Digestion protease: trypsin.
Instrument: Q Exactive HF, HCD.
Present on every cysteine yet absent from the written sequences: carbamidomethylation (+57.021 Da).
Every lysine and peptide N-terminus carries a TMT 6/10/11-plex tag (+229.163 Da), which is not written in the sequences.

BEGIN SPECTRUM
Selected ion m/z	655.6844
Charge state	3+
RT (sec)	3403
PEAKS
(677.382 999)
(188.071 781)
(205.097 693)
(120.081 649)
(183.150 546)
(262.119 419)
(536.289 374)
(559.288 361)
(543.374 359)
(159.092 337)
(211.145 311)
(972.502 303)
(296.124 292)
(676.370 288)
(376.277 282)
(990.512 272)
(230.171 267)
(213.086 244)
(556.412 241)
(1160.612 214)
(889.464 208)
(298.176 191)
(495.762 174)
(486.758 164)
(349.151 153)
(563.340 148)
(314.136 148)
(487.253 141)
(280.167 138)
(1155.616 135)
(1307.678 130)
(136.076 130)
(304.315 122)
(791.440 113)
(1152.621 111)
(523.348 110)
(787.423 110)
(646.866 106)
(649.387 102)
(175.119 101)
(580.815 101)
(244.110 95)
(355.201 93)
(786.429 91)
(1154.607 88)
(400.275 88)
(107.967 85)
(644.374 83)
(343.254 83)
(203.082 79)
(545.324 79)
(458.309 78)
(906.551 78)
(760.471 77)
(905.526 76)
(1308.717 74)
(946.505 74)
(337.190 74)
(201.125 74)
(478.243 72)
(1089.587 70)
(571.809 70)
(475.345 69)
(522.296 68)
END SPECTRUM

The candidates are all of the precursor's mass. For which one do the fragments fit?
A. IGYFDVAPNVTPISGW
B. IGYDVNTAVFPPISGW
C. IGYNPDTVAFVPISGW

It's C: IGYNPDTVAFVPISGW.

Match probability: 99%
Matched peaks: 120.081 = imm F, 136.076 = imm Y, 159.092 = imm W, 183.150 = int PI-CO, 201.125 = int TV, 205.097 = y1, 211.145 = int PI, 213.086 = int PD, 230.171 = whole tag, 244.110 = y2-H2O, 262.119 = y2, 280.167 = int PIS-H2O, 296.124 = int PDT-H2O, 298.176 = int PIS, 314.136 = int PDT, 343.254 = b1, 349.151 = y3, 355.201 = int PISG, 400.275 = b2, 545.324 = b3-H2O, 559.288 = y5, 563.340 = b3, 649.387 = a4, 677.382 = b4, 787.423 = y7-H2O, 889.464 = b6, 972.502 = b7-H2O, 990.512 = b7, 1089.587 = b8, 1160.612 = b9, 1307.678 = b10